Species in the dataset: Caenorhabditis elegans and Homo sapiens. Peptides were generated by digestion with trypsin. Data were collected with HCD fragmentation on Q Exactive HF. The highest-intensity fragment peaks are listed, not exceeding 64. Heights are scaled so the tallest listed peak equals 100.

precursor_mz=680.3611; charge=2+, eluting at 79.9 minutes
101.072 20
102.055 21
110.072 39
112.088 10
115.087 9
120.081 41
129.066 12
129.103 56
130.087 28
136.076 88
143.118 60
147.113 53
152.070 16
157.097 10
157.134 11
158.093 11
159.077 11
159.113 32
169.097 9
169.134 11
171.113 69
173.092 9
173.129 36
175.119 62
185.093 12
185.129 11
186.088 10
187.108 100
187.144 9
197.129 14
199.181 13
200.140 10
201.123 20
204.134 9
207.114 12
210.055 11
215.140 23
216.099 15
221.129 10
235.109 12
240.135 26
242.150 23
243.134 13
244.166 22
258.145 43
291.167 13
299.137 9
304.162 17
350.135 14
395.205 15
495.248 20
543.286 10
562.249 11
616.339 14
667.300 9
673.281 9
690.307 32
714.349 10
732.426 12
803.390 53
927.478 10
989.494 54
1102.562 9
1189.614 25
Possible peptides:
1) GISIK[Carboxymethyl]LQEEER, 75%
Fragment ions:
  171.113 b2+
  175.119 y1+
  143.118 a2+
  989.494 y7+
  803.390 y6+
  258.145 b3+
  690.307 y5+
  240.135 b3-H2O+
  1189.614 y9+
  102.055 imm E
  101.072 imm Q
  495.248 y7++
  304.162 y2+
  562.249 y4+
  158.093 y1-NH3+
  112.088 imm R-NH3
  673.281 y5-NH3+